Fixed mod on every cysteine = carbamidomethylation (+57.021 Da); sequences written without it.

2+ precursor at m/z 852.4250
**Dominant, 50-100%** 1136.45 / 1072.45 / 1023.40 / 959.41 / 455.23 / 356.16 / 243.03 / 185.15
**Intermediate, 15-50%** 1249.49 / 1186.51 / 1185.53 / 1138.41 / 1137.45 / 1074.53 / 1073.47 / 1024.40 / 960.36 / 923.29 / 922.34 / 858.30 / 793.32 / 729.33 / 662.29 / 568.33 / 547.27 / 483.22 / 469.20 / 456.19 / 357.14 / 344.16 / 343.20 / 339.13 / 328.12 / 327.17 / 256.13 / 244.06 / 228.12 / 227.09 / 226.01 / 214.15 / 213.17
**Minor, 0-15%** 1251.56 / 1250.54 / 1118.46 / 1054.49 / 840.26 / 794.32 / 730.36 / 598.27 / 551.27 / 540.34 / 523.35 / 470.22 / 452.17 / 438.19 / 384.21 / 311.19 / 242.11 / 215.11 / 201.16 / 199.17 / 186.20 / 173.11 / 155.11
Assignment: VINQILTEMDGM[+15.9949]STK[+8.0142]
Match confidence: 0.99
Modifications: oxidation on M12 and a heavy SILAC label on K15; Molecular formula: C64[13C]6H122N16[15N]2O26S2; Monoisotopic mass: 1702.8361 Da; Error: -0.4 ppm; Protein's organism: Homo sapiens; Order not fixed by the main ion series: V1-I2, G11-M12
Marked peaks:
  155.11 y1
  185.15 a2
  213.17 b2
  256.13 y2
  327.17 b3
  343.20 y3
  438.19 b4-NH3
  455.23 b4
  456.19 b4 isotope
  540.34 a5
  547.27 y5
  551.27 b5-NH3
  568.33 b5
  662.29 y6
  793.32 y7
  794.32 y7 isotope
  922.34 y8
  923.29 y8 isotope
  1023.40 y9
  1024.40 y9 isotope
  1118.46 y10-H2O
  1136.45 y10
  1137.45 y10 isotope
  1249.49 y11
  1250.54 y11 isotope

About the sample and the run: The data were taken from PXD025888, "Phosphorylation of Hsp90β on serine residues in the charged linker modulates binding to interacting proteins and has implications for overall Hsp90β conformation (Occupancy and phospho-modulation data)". Species: Homo sapiens. Human Hsp90β phosphorylation at two linker serines was measured in cultured cell lines by targeted mass spectrometry, and compared across stresses, drugs and cellular compartments. Wild type and a non-phosphorylatable double alanine mutant were also compared for interacting proteins. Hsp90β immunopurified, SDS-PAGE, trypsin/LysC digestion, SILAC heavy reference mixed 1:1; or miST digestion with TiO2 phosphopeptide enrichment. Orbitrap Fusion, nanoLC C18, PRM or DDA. MS instrument: Orbitrap Fusion. Low-resolution MS/MS; allow 0.5 m/z on fragment masses.